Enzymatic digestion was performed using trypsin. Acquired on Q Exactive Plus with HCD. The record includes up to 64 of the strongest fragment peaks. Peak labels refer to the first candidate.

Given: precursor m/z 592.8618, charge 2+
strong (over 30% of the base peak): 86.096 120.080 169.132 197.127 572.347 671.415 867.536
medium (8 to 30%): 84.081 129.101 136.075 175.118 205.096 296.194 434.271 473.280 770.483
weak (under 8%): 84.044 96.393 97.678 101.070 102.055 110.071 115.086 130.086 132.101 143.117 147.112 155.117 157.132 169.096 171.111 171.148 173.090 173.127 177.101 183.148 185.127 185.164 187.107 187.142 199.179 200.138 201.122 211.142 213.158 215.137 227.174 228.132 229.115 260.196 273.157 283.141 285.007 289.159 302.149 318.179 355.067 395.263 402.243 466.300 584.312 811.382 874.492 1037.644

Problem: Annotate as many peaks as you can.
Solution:
175.118 y1 +R
289.159 y2 +N
402.243 y3 +L
473.280 y4 +A
572.347 y5 +V
671.415 y6 +V
770.483 y7 +V
867.536 y8 +P
434.271 y8^2+
1037.644 y10 +GL
205.096 b2 +FG
318.179 b3 +L
177.101 a2
143.117 int GL-CO
157.132 int AL-CO
169.132 int PV-CO
171.111 int GL
183.148 int LP-CO
185.127 int AL
197.127 int PV
200.138 int LN-CO
211.142 int LP
228.132 int LN
296.194 int PVV
395.263 int PVVV
466.300 int PVVVA
86.096 imm L/I
120.080 imm F

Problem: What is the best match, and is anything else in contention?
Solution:
1) FGLPVVVALNR	99%

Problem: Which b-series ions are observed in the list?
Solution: b2 and b3.

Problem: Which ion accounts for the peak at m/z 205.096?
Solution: m/z 205.096 is b2: the first 2 residues (FG), charge 1+.

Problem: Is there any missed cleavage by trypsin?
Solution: Count: 0.